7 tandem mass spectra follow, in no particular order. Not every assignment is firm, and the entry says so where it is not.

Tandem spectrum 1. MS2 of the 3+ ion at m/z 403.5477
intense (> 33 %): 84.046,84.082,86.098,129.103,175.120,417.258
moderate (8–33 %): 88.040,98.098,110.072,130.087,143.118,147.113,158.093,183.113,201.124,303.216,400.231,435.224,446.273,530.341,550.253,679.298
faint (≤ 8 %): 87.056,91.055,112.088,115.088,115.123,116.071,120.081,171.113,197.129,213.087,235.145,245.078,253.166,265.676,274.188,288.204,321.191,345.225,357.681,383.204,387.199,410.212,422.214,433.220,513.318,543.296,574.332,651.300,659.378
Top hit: K[Methyl]YEDEINKR
P(correct): 0.60
Runners-up: KYE[Methyl]DEINKR (0.25); other (0.15)
Peak identities (top candidate): L/I immonium 86.10, K-NH3 immonium 84.08, y1 175.12, y3 417.26, E-H2O immonium 84.05, b4 550.25, y2 303.22, b5 679.30, y4 530.34, y3-NH3 400.23, b3 435.22, y1-NH3 158.09, D immonium 88.04, y4 2+ 265.68, R-NH3 immonium 112.09, N immonium 87.06, a1 115.12, y5-H2O 2+ 321.19, y5 659.38, a5 651.30, y4-NH3 513.32, ED internal 245.08

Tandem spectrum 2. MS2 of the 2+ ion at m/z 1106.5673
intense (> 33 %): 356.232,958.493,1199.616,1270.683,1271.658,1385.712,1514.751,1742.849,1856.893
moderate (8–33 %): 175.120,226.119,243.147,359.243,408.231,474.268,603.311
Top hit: NKLNDLEDALQQAK[Formyl]EDLAR
P(correct): 0.90
Runners-up: nothing close
Elemental formula: C92H154N28O35; Monoisotopic mass: 2211.1131 Da; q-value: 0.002; From protein: Keratin, type II cytoskeletal 1 (KRT1, P04264); Residues whose order the peaks leave open: N1-K2, D5-L6, A9-Q11, Q12-K14, L17-A18
Peak identities: y13 1514.75, y16 1856.89, y11 1270.68, y12 1385.71, y15 1742.85, b3 356.23, y8 958.49, y3 359.24, y5 603.31, y1 175.12, y4 474.27, b2-NH3 226.12, b2 243.15

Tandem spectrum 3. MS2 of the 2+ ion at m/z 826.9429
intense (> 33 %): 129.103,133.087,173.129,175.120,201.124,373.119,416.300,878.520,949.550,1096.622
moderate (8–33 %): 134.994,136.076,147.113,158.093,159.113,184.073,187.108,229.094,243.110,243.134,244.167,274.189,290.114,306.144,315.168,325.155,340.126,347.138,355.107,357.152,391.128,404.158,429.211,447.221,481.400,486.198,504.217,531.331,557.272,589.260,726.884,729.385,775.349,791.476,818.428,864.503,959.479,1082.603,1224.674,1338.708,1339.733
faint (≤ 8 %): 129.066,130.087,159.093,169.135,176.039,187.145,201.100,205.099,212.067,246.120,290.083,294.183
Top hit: SLNNQFASFIDK[Methyl]VR
P(correct): 0.90
Runners-up: nothing close
Elemental formula: C74H117N21O22; Monoisotopic mass: 1651.8682 Da; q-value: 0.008; From protein: Keratin, type II cytoskeletal 1 (KRT1, P04264); Residues whose order the peaks leave open: S1-L2, F9-I10
Peak identities: y8 949.55, y9 1096.62, a2 173.13, y7 878.52, y3 416.30, y1 175.12, b2 201.12, NN internal 229.09, y10 1224.67, b4 429.21, precursor-NH3 2+ 818.43, y12 2+ 726.88, NNQ internal 357.15, y6 791.48, y2 274.19, y11 1338.71, b3 315.17, y4 531.33, b5 557.27, NQ internal 243.11, y1-NH3 158.09, FAS internal 306.14, NN-CO internal 201.10

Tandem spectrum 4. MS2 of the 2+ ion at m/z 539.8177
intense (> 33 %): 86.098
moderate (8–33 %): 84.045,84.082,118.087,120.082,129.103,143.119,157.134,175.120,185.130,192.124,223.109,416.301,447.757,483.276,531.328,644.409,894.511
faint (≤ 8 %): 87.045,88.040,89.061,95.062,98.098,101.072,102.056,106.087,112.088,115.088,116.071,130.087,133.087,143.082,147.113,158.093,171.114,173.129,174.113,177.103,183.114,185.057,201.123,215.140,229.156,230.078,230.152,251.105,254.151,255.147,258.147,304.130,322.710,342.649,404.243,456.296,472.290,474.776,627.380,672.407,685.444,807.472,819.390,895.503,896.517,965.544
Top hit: LASYLDK[Methyl]VR
P(correct): 0.85
Runners-up: other (0.15)
Elemental formula: C49H83N13O14; Monoisotopic mass: 1077.6182 Da; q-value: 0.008; Residues whose order the peaks leave open: K7-V8
Peak identities: L/I immonium 86.10, a2 157.13, y1 175.12, b2 185.13, SY-CO internal 223.11, y8 2+ 483.28, y7 894.51, y7 2+ 447.76, y3 416.30, y4 531.33, y5 644.41, y8 965.54, y6 2+ 404.24, y6 807.47, b3-H2O 254.15, SY internal 251.11, y1-NH3 158.09, y5 2+ 322.71, D immonium 88.04, DK[Methyl]-CO internal 230.15, R-NH3 immonium 112.09, DK[Methyl] internal 258.15, y5-NH3 627.38

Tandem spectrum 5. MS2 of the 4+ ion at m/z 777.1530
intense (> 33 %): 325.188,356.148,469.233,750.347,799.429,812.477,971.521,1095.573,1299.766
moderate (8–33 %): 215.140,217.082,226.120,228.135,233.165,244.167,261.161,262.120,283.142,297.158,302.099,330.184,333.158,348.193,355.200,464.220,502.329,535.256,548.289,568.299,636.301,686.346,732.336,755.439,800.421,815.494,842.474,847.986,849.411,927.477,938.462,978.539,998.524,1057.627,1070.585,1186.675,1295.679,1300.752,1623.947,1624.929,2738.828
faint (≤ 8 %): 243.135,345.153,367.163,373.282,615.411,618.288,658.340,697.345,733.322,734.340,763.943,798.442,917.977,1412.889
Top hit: YGKDATNVGDEGGFAPNILENKE[Methyl]GLELLK
P(correct): 0.70
Runners-up: YGKDATNVGDEGGFAPNILENK[Methyl]EGLELLK (0.15); other (0.15)
From protein: Alpha-enolase (ENO1, P06733)
Peak identities (top candidate): y14 2+ 812.48, b7 750.35, y11 1299.77, PNI internal 325.19, y14 1623.95, y15 2+ 847.99, y10 1186.68, y18 2+ 978.54, GGF internal 262.12, b6 636.30, b8 849.41, y13-NH3 2+ 755.44, y9 1057.63, b5 535.26, b4 464.22, b7-H2O 732.34, y4 502.33, y7 815.49, APN internal 283.14, GGFA internal 333.16, GDE internal 302.10, b6-H2O 618.29, b7-NH3 2+ 367.16, y5 615.41, b7-NH3 733.32, y3 373.28, y13 2+ 763.94

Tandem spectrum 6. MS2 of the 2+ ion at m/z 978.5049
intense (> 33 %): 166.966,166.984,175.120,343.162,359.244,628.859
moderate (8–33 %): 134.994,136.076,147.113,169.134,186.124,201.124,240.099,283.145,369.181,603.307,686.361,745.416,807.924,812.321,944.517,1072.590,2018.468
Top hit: LNDLEDALQQAK[Methyl]EDLAR
P(correct): 0.80
Runners-up: other (0.20)
Peak identities: b3 343.16, y1 175.12, y3 359.24, y11 2+ 628.86, y8 944.52, y9 1072.59, y6 745.42, y12 2+ 686.36, y5 603.31

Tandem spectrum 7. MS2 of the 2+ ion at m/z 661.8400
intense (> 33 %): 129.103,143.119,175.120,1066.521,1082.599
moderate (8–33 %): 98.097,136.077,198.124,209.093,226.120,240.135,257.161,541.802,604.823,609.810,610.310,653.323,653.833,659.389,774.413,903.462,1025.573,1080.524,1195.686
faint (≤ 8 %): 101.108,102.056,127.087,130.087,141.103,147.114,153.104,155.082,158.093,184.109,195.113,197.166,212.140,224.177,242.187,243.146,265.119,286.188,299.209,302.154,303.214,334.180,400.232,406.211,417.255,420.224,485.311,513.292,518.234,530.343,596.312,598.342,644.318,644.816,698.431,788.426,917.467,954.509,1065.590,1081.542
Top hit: NK[Methyl]YEDEINKR
P(correct): 0.90
Runners-up: nothing close
Elemental formula: C56H91N17O20; Monoisotopic mass: 1321.6626 Da; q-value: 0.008; Residues whose order the peaks leave open: none
Peak identities: y1 175.12, y8 1066.52, precursor-NH3 2+ 653.32, b2-NH3 240.14, y7 903.46, y9 2+ 604.82, y5 659.39, Y immonium 136.08, b2 257.16, y6 774.41, y4 530.34, K immonium 101.11, y1-NH3 158.09, y3-NH3 400.23, y9-NH3 2+ 596.31, y2 303.21, b3 420.22, E immonium 102.06, y3 417.26, y2-NH3 286.19

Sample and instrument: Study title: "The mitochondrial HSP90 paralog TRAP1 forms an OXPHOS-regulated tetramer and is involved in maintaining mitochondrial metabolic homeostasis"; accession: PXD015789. Sampled organism(s): Homo sapiens. The protein sample was treated with trypsin for digestion. Fragmentation: HCD; instrument: Q Exactive.